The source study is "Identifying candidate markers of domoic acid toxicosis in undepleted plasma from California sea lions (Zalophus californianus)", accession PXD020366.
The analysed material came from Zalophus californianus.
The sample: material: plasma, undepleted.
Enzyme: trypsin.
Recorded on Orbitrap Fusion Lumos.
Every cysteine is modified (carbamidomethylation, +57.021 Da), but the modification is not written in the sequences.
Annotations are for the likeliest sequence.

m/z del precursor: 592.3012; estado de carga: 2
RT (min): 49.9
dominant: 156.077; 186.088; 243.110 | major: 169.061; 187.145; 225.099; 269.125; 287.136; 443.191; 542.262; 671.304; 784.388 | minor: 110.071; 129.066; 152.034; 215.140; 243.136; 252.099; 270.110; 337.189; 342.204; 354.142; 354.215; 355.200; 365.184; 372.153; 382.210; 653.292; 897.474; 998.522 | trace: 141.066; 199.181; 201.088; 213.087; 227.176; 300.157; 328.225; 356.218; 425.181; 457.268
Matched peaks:
m/z 156.08: y1 +H
m/z 243.11: y2 +S
m/z 372.15: y3 +E
m/z 443.19: y4 +A
m/z 542.26: y5 +V
m/z 671.30: y6 +E
m/z 784.39: y7 +L
m/z 897.47: y8 +L
m/z 998.52: y9 +T
m/z 186.09: b2 +GQ
m/z 287.14: b3 +T
m/z 225.10: y2-H2O
m/z 354.14: y3-H2O
m/z 425.18: y4-H2O
m/z 653.29: y6-H2O
m/z 169.06: b2-NH3
m/z 269.13: b3-H2O
m/z 270.11: b3-NH3
m/z 382.21: b4-H2O
m/z 187.15: int. TL-CO
m/z 199.18: int. LL-CO
m/z 201.09: int. AE
m/z 215.14: int. TL
m/z 227.18: int. LL
m/z 243.14: int. LE
m/z 300.16: int. EVA
m/z 328.23: int. TLL
m/z 342.20: int. LEV
m/z 356.22: int. LLE
m/z 457.27: int. TLLE
m/z 110.07: imm. H
ID: GQTLLEVAESH
P(correct): 99%
Mods: none; Elemental formula: C50H82N14O19; Calculated monoisotopic mass: 1182.5881 Da; Precursor error: -0.2 ppm; Explained intensity: 89%; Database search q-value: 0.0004; Protein: Leucine-rich alpha-2-glycoprotein (LRG1, A0A6J2C9H9); Residues the ladder does not order: G1-Q2